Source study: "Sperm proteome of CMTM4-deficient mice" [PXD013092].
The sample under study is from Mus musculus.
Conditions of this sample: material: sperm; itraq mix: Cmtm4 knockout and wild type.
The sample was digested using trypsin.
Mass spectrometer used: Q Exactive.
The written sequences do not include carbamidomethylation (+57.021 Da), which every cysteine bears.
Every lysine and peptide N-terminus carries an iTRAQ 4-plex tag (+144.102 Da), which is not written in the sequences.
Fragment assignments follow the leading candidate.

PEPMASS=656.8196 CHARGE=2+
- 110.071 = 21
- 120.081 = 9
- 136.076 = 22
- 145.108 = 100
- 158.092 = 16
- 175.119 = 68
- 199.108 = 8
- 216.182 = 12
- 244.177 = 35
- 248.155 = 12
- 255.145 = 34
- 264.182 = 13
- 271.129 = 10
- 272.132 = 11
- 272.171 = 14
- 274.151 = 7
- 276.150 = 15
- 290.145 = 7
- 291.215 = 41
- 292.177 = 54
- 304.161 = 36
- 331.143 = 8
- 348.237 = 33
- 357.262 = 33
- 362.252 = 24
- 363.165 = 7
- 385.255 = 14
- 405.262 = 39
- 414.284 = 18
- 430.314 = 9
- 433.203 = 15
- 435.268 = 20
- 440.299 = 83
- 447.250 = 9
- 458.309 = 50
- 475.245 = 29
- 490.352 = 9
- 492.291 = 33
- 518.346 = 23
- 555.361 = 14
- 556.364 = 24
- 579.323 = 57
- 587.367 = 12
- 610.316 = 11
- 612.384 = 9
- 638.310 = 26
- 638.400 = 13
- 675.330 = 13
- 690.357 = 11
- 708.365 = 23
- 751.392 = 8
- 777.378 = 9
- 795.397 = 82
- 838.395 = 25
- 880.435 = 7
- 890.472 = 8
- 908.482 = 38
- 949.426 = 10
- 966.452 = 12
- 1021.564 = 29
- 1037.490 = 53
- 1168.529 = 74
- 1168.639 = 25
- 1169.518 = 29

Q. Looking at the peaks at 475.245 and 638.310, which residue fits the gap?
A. The gap is 163.065, which matches tyrosine (Y), residue mass 163.063.

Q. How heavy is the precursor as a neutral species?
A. With 1.00728 as the proton mass, (m/z − 1.00728) × 2 = 1311.625 Da.

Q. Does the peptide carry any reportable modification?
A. No, there is none to report.

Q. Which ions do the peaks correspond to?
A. 175.119 is y1+ | 304.161 is y2+ | 433.203 is y3+ | 675.330 is y5+ | 838.395 is y6+ | 966.452 is y7+ | 1037.490 is y8+ | 276.150 is b1+ | 475.245 is b3+ | 638.310 is b4+ | 751.392 is b5+ | 880.435 is b6+ | 158.092 is y1-NH3+ | 949.426 is y7-NH3+ | 248.155 is a1+ | 447.250 is a3+ | 610.316 is a4+ | 363.165 is internal AQY | 136.076 is immonium Y | 145.108 is intact tag

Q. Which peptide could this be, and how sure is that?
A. MAQYLEEER (prob. 99%)

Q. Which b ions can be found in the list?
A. b1, b3, b4, b5 and b6.

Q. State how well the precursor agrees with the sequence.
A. Theoretical m/z = 656.8198, thus error = -0.3 ppm.